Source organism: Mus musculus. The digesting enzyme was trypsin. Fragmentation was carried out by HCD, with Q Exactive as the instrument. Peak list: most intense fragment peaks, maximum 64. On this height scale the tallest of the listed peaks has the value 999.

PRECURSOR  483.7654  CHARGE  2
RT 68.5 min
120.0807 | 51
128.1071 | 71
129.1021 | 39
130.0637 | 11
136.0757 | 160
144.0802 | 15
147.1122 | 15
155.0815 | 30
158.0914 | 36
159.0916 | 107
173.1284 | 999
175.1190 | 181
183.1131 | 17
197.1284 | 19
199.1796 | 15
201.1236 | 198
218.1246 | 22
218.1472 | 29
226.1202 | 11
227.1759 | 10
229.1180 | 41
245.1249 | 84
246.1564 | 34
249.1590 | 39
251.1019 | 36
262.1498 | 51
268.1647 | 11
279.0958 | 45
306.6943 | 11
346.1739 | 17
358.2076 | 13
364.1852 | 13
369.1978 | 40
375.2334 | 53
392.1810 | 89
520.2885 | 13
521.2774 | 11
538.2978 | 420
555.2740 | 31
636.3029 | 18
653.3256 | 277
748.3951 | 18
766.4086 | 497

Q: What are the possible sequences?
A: SILDYISR
Probability correct: 0.99

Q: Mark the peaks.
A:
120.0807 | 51 unknown
128.1071 | 71 unknown
129.1021 | 39 unknown
130.0637 | 11 unknown
136.0757 | 160 imm. Y
144.0802 | 15 unknown
147.1122 | 15 unknown
155.0815 | 30 unknown
158.0914 | 36 y1-NH3
159.0916 | 107 unknown
173.1284 | 999 a2
175.1190 | 181 y1
183.1131 | 17 b2-H2O
197.1284 | 19 unknown
199.1796 | 15 internal IL-CO
201.1236 | 198 b2
218.1246 | 22 unknown
218.1472 | 29 unknown
226.1202 | 11 unknown
227.1759 | 10 internal IL
229.1180 | 41 internal LD
245.1249 | 84 y2-NH3
246.1564 | 34 unknown
249.1590 | 39 unknown
251.1019 | 36 internal DY-CO
262.1498 | 51 y2
268.1647 | 11 unknown
279.0958 | 45 internal DY
306.6943 | 11 unknown
346.1739 | 17 internal YIS-H2O
358.2076 | 13 y3-NH3
364.1852 | 13 internal YIS
369.1978 | 40 unknown
375.2334 | 53 y3
392.1810 | 89 internal LDY
520.2885 | 13 y4-H2O
521.2774 | 11 unknown
538.2978 | 420 y4
555.2740 | 31 unknown
636.3029 | 18 y5-NH3
653.3256 | 277 y5
748.3951 | 18 y6-H2O
766.4086 | 497 y6

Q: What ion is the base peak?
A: The signal at m/z 173.1284 corresponds to a2, namely the first 2 residues (SI), charge 1+, minus CO.